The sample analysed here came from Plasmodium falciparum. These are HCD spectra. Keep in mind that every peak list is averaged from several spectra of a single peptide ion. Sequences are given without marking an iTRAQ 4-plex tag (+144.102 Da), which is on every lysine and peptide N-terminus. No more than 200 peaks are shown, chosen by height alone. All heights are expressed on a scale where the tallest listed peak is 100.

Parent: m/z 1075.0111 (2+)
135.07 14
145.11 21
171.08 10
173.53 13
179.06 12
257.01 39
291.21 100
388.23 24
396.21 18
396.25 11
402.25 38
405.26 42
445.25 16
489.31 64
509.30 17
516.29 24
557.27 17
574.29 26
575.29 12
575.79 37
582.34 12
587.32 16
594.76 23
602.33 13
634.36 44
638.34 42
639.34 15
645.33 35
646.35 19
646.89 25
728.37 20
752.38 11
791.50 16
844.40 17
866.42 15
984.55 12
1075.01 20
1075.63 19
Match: HNLENNEYNNETQNK (99%)
Chemical formula: C83[13C]6H137N27[15N]2O33 | Theoretical neutral mass: 2148.0076 Da
Explained peaks:
291.21: y1
405.26: y2
634.36: y4
396.21: b2
509.30: b3
638.34: b4
752.38: b5
866.42: b6
388.23: y2-NH3
516.29: y3-NH3
1075.01: precursor++
145.11: intact tag
639.34: b4 iso1